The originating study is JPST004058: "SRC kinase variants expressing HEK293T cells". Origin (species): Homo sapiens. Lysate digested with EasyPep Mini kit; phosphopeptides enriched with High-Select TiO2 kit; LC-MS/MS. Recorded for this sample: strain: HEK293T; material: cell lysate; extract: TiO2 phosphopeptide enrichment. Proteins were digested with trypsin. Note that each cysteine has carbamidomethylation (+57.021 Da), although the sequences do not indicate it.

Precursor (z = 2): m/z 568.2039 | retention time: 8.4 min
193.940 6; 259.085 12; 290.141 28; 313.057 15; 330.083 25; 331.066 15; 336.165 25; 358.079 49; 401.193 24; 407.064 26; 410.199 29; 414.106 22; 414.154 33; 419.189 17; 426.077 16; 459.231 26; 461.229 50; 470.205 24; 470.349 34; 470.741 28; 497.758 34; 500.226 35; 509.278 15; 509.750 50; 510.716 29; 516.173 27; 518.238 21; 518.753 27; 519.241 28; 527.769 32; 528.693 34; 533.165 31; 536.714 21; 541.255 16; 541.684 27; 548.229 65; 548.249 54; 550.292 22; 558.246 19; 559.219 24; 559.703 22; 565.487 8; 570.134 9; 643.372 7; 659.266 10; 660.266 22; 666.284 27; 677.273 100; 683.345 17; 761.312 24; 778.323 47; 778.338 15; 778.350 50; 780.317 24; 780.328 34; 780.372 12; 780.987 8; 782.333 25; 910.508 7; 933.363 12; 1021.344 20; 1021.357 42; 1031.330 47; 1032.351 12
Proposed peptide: NY[+79.9663]TEEEDR
ID confidence: 0.99
Formula: C42H63N12O23P | Calculated monoisotopic mass: 1134.3867 Da | Error: +5.8 ppm | Explained intensity: 22% | Observed mass: 1134.393 Da | Order not fixed by the main ion series: D7-R8
Assigned peaks:
193.940 6 [?]; 259.085 12 [?]; 290.141 28 [y2]; 313.057 15 [?]; 330.083 25 [a2]; 331.066 15 [?]; 336.165 25 [?]; 358.079 49 [b2]; 401.193 24 [?]; 407.064 26 [?]; 410.199 29 [?]; 414.106 22 [?]; 414.154 33 [?]; 419.189 17 [y3]; 426.077 16 [?]; 459.231 26 [?]; 461.229 50 [?]; 470.205 24 [?]; 470.349 34 [?]; 470.741 28 [?]; 497.758 34 [?]; 500.226 35 [?]; 509.278 15 [?]; 509.750 50 [?]; 510.716 29 [?]; 516.173 27 [?]; 518.238 21 [?]; 518.753 27 [?]; 519.241 28 [?]; 527.769 32 [?]; 528.693 34 [?]; 533.165 31 [?]; 536.714 21 [?]; 541.255 16 [?]; 541.684 27 [?]; 548.229 65 [y4]; 548.249 54 [?]; 550.292 22 [?]; 558.246 19 [?]; 559.219 24 [?]; 559.703 22 [?]; 565.487 8 [?]; 570.134 9 [?]; 643.372 7 [?]; 659.266 10 [y5-H2O]; 660.266 22 [?]; 666.284 27 [?]; 677.273 100 [y5]; 683.345 17 [?]; 761.312 24 [?]; 778.323 47 [y6]; 778.338 15 [?]; 778.350 50 [?]; 780.317 24 [?]; 780.328 34 [?]; 780.372 12 [?]; 780.987 8 [?]; 782.333 25 [?]; 910.508 7 [?]; 933.363 12 [?]; 1021.344 20 [?]; 1021.357 42 [y7]; 1031.330 47 [?]; 1032.351 12 [?]